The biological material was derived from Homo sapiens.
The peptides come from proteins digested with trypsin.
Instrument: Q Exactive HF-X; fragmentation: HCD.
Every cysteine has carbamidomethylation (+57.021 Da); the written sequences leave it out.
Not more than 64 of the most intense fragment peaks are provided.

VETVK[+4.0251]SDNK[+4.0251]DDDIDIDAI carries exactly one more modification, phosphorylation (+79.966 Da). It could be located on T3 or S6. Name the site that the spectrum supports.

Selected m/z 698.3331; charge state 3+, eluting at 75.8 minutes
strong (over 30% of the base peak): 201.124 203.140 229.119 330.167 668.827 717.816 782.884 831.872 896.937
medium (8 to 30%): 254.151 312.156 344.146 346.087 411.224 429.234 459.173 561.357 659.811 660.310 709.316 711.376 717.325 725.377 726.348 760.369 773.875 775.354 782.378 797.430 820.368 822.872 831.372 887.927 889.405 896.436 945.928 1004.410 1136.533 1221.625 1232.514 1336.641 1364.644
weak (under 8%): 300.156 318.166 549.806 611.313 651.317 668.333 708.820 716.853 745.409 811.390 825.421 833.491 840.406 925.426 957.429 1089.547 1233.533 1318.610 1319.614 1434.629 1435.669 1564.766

b3 at 330.167, b4 at 429.234 and b5 at 561.357 can be explained by S6 but not by T3. The modification lies on S6, hence VETVK[+4.0251]S[+79.9663]DNK[+4.0251]DDDIDIDAI.

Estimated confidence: 98%
Assignments: 831.872 -> b14++, 229.119 -> b2, 201.124 -> a2, 782.884 -> b14-H3PO4++, 717.816 -> b12++, 203.140 -> y2, 330.167 -> b3, 668.827 -> b12-H3PO4++, 896.937 -> b16-H3PO4++, 411.224 -> b4-H2O, 312.156 -> b3-H2O, 344.146 -> int. DDI, 945.928 -> b16++, 660.310 -> b11++, 429.234 -> b4, 822.872 -> b14-H2O++, 459.173 -> int. DDDI, 725.377 -> b13-H3PO4++, 346.087 -> int. DDD, 561.357 -> b5, 1221.625 -> b11-H3PO4, 1336.641 -> b12-H3PO4, 709.316 -> b12-H2O++ isotope, 300.156 -> y3-H2O, 745.409 -> b7-H3PO4, 1319.614 -> b11, 1434.629 -> b12, 957.429 -> b8, 1089.547 -> b9, 611.313 -> b11-H3PO4++, 1564.766 -> b14-H3PO4, 708.820 -> b12-H2O++, 318.166 -> y3